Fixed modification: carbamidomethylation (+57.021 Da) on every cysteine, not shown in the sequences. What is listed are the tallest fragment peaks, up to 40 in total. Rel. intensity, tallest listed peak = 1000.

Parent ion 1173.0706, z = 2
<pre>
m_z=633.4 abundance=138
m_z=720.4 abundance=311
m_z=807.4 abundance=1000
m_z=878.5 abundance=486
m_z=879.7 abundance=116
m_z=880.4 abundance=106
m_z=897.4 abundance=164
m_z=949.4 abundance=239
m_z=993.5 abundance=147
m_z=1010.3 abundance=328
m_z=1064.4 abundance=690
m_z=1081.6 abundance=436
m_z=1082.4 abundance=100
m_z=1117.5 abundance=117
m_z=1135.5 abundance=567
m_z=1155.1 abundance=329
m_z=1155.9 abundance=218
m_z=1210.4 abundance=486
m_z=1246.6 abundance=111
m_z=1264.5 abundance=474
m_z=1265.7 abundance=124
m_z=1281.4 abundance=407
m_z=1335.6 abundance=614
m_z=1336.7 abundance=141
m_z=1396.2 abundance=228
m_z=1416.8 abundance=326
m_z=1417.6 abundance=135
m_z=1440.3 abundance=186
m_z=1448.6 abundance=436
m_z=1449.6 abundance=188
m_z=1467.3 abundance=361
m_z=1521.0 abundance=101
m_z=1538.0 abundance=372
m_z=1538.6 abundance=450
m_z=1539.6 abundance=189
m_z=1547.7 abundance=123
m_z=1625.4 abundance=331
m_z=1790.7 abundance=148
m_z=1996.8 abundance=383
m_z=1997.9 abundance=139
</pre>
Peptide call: AEQLINEVLAEADAASSGNLSSR (confident, 99%)
Theoretical neutral mass: 2344.1506 Da
Mass error: -10.2 ppm
Cleavages seen: 13 of 22
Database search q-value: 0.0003
Protein match: K Homology domain-containing protein (OsJ_05944, B9F4C9)
Protein's organism: Oryza sativa
Measured neutral mass: 2344.127 Da
Peaks accounted for:
633.4: y6
720.4: y7
807.4: y8
878.5: y9
949.4: y10
1064.4: y11
1135.5: y12
1264.5: y13
1335.6: y14
1448.6: y15
1547.7: y16
1790.7: y18
897.4: b8
1010.3: b9
1081.6: b10
1210.4: b11
1281.4: b12
1538.6: b15
1996.8: b20
1117.5: y12-H2O
1246.6: y13-H2O
993.5: b9-NH3
879.7: y9 13C
1082.4: b10 13C
1265.7: y13 13C
1336.7: y14 13C
1539.6: b15 13C
1997.9: b20 13C

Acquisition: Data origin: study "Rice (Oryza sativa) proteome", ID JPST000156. The sample was taken from Oryza sativa. Conditions of this sample: material: undifferentiated cultured cells; extract: tryptic digest; fraction: IEF fraction 1. Peptides were produced with trypsin as the protease. Instrument for these spectra: LTQ Orbitrap. Fragments were measured at unit resolution, so match them within 0.5 m/z.